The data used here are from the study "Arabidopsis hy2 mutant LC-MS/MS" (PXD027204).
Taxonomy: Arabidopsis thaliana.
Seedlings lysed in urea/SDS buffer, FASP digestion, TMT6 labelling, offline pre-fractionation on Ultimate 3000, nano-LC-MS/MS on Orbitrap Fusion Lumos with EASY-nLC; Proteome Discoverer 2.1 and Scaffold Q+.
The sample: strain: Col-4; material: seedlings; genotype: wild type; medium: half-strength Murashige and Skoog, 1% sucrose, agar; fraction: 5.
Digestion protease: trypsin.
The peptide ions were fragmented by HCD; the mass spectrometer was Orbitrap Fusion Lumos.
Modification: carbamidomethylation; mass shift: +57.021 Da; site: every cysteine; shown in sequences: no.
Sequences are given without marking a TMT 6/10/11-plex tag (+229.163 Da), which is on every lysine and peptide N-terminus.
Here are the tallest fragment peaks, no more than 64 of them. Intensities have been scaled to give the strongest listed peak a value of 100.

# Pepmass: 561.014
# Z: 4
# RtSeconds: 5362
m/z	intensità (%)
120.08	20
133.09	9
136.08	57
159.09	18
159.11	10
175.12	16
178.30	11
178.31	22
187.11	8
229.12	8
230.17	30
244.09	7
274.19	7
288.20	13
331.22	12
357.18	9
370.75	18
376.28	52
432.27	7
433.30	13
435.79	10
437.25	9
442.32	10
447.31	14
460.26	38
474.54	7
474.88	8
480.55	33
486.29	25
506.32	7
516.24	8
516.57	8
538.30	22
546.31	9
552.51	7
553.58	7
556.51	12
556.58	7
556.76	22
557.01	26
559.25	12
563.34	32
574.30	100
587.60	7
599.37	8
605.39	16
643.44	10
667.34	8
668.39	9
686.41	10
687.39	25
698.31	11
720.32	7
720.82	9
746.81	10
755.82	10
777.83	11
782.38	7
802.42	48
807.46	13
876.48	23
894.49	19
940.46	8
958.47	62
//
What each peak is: immonium Y (136.08); immonium W (159.09); y1 (175.12); intact tag (230.17); y2 (274.19); b1 (331.22); int(ENL) (357.18); a2 (432.27); y3 (437.25); b2 (460.26); y4 (538.30); a3 (546.31); parent-H2O++++ (556.51); parent-NH3++++ (556.76); parent-NH3++++ M+1 (557.01); b3 (574.30); b4 (687.39); y11++ (720.32); y11++ M+1 (720.82); y12++ (777.83); b5 (802.42)
Potential peptides:
* TENLDSWYLGQETYVR with a calcium ion in place of two protons (+37.947 Da) (unlocalised)	fairly confident
Precursor neutral mass: 2240.027 Da